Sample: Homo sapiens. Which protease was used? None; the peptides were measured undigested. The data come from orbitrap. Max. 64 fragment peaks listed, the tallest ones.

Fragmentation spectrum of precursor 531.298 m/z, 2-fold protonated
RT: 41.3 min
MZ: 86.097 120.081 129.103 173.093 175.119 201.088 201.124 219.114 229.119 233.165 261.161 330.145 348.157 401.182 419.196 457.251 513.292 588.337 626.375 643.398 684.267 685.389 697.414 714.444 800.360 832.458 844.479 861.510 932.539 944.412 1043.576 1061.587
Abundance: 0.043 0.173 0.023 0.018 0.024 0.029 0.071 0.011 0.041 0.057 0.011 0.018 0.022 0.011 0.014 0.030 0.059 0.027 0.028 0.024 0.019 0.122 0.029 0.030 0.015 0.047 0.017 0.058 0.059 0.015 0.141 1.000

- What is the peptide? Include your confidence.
  EAFAIGARAR
Match confidence: high, 99%

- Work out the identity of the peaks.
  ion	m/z
L/I immonium	86.097
F immonium	120.081
a2	173.093
y1	175.119
b2	201.088
b3-H2O	330.145
b3	348.157
b4-H2O	401.182
b4	419.196
y5-NH3	513.292
y6-NH3	626.375
y6	643.398
y7-NH3	697.414
y7	714.444
y8-NH3	844.479
y8	861.510
y9	932.539
precursor	1061.587

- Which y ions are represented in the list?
  y1, y6, y7, y8 and y9.

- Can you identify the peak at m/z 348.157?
  At m/z 348.157 the ion is b3, which denotes the first 3 residues (EAF), charge 1+.

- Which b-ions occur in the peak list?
  b2, b3 and b4.